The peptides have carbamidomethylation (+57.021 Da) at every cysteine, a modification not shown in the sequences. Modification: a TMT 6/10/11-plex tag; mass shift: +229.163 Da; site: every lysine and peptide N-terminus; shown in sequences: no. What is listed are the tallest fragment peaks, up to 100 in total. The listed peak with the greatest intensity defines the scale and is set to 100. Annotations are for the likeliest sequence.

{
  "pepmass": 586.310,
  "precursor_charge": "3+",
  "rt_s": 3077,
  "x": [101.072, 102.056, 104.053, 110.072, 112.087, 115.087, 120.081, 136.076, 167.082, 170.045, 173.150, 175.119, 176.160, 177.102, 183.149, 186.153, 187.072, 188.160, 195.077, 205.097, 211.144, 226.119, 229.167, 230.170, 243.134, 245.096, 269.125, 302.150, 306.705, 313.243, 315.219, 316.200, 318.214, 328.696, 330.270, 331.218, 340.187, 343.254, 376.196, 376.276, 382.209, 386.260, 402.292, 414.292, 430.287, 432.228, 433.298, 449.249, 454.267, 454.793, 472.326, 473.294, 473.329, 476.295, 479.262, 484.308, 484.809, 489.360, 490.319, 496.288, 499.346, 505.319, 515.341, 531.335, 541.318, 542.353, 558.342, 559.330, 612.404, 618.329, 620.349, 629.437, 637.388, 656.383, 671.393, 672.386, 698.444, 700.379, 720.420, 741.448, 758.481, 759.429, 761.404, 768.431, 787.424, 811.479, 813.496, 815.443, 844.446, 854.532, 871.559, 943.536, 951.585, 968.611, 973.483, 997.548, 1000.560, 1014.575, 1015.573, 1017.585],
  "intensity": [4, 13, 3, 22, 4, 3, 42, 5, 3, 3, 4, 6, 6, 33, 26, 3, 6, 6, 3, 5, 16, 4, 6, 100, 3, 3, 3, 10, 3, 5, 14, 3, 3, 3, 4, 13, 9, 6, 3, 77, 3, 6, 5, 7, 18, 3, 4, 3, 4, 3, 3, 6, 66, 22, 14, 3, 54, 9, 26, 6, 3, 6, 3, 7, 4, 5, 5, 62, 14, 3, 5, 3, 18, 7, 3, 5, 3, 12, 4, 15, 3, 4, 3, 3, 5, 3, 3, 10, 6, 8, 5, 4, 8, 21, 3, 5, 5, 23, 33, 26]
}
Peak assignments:
102.056	imm E
104.053	imm M
120.081	imm F
230.170	whole tag
331.218	b1
376.276	y1
402.292	a2
430.287	b2
473.294	y2-NH3
490.319	y2
531.335	a3
541.318	b3-H2O
559.330	b3
637.388	y3
656.383	b4
759.429	a5
787.424	b5
844.446	b6
973.483	b7
Ranked matches:
#1 TVEPMGEM[+15.9949]FNK: 0.99
Modified residues: oxidation on M8 | Elemental formula: C71[13C]8H127N15[15N]2O23S2 | Explained intensity: 38% | Backbone bonds with an ion: 10 of 10 | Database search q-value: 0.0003 | Species: Mus musculus | Residues the ladder does not order: none

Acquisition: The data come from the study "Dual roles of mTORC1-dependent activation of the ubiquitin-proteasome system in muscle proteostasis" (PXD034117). The material is from Mus musculus. Experimental condition: material: skeletal muscle. Proteins were proteolysed with trypsin. MS/MS acquired on Q Exactive HF.